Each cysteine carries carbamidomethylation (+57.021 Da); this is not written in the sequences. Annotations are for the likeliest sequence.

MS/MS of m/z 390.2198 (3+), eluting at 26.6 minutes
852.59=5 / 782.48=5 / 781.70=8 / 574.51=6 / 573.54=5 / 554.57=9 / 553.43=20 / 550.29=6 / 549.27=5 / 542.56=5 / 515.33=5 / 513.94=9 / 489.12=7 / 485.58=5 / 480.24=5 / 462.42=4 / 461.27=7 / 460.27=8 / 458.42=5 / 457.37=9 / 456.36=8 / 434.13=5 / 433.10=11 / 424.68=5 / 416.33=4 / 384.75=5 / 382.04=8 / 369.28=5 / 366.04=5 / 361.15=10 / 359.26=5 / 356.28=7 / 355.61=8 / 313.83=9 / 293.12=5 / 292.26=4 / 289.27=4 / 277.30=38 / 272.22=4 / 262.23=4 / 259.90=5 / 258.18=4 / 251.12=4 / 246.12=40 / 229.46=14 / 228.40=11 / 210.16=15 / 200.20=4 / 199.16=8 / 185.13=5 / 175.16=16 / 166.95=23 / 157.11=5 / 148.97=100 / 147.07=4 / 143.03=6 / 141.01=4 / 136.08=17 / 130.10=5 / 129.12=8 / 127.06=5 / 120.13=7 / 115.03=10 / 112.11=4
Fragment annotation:
  175.16 y1
  246.12 y2
  361.15 y3
  515.33 y5
  258.18 y5++
  457.37 y8++
  513.94 y9++
  549.27 y10++
  143.03 b2
  356.28 b7++
  157.11 y1-H2O
  115.03 a2
Top hit: AALRELGPDAR [0.99]
Mods: none
Elemental formula: C49H85N17O16
Calculated mass: 1167.6360 Da
Bonds covered: 8 of 10
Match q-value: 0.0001
Order not shown by the fragments: R4-L6

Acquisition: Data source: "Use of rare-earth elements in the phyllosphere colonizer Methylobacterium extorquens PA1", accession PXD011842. The sample originates from Methylorubrum extorquens PA1. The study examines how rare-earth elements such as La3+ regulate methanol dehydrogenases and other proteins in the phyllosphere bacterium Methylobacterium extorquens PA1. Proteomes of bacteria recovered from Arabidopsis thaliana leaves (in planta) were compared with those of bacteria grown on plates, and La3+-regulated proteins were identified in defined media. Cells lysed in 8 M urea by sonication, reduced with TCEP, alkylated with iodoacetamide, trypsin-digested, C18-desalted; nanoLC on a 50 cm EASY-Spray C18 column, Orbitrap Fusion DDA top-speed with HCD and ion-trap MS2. The sample: strain: PA1; material: bacterial cells. Digestion of the proteins employed trypsin. The mass spectrometer used was Orbitrap Fusion, with HCD as the fragmentation method. Expect fragment mass errors of up to 0.5 m/z.